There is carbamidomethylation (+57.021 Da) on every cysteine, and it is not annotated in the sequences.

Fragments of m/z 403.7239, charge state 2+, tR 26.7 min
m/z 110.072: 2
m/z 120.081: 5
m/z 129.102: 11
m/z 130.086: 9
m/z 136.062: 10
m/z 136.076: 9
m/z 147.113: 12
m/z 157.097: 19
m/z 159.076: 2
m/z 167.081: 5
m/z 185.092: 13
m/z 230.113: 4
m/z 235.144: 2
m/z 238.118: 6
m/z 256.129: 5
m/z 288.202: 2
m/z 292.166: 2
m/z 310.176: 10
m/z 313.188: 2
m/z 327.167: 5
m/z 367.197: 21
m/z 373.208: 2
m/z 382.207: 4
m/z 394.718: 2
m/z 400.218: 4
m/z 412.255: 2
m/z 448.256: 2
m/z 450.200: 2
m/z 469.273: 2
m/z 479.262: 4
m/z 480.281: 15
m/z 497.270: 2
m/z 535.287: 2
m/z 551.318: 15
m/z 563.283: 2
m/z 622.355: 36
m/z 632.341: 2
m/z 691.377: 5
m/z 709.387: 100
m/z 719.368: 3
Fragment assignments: 147.11: y1; 310.18: y2; 367.20: y3; 480.28: y4; 551.32: y5; 622.36: y6; 709.39: y7; 185.09: b2; 256.13: b3; 327.17: b4; 497.27: b6; 129.10: y1-H2O; 130.09: y1-NH3; 292.17: y2-H2O; 691.38: y7-H2O; 167.08: b2-H2O; 238.12: b3-H2O; 479.26: b6-H2O; 157.10: a2; 469.27: a6; 394.72: precursor-H2O(2+); 159.08: SA internal; 230.11: SAA internal; 313.19: AALG internal; 136.08: immonium Y
Top candidate: PSAALGYK
Reliability: high, 99%
Alternative assignments: none found
Chemical formula: C37H59N9O11
Theoretical neutral mass: 805.4334 Da
Intensity explained: 88%
From protein: Rho guanine nucleotide exchange factor 6 (ARHGEF6, Q15052)
Organism: Homo sapiens
Order taken from the database: none

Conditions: The sample was obtained from Homo sapiens. Protease: trypsin. MS/MS fragmentation: HCD.